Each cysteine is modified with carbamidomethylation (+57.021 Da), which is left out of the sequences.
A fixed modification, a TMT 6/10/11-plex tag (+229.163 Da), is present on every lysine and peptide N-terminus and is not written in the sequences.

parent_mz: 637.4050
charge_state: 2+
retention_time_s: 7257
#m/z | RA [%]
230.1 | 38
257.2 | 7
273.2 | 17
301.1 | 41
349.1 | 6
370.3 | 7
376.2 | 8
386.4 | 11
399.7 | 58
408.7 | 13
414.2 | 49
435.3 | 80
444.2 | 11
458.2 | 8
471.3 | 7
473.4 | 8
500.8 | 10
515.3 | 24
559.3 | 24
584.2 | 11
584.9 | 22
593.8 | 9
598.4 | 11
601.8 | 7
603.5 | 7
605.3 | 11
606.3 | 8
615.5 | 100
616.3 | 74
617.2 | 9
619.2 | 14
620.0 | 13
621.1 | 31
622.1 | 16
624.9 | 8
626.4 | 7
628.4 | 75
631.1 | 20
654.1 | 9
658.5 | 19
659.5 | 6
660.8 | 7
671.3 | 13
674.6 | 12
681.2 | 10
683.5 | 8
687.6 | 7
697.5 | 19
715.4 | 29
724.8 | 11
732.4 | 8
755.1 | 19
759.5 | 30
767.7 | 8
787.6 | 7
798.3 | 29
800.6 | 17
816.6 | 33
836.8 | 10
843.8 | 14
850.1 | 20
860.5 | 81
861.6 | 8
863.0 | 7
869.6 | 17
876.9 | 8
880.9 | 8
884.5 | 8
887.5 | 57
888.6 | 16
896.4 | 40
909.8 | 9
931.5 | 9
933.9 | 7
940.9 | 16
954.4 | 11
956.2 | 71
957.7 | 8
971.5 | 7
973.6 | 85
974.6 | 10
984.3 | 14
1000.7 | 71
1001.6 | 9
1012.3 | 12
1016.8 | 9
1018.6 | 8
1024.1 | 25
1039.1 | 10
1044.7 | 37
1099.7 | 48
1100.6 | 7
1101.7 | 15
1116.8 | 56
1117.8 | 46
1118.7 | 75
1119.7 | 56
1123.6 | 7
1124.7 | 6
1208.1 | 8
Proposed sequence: ALTTVTALVR
Confidence in the match: very strong, 99%
Mods: only the fixed ones
Molecular formula: C54[13C]4H105N14[15N]O16
Calculated monoisotopic mass: 1272.7968 Da
Mass error: -1.1 ppm
Share of listed intensity explained: 36%
Bond coverage: 9 of 9
Species: Homo sapiens
Residues whose order the peaks leave open: none
Interpreted peaks: {"y2-NH3+": 257.2, "a1+": 273.2, "b1+": 301.1, "y3-NH3+": 370.3, "b2+": 414.2, "y4+": 458.2, "b3+": 515.3, "y5+": 559.3, "b4-H2O+": 598.4, "parent-H2O++": 628.4, "y6+": 658.5, "y6+ M+1": 659.5, "b5+": 715.4, "y7+": 759.5, "b6+": 816.6, "y8+": 860.5, "y8+ M+1": 861.6, "b7-H2O+": 869.6, "b7+": 887.5, "b7+ M+1": 888.6, "y9+": 973.6, "y9+ M+1": 974.6, "b8+": 1000.7, "b8+ M+1": 1001.6, "b9+": 1099.7, "b9+ M+1": 1100.6}

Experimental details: The biological material was derived from Homo sapiens. Digest: trypsin. Acquired on Orbitrap Fusion with CID. Fragment tolerance: 0.5 m/z.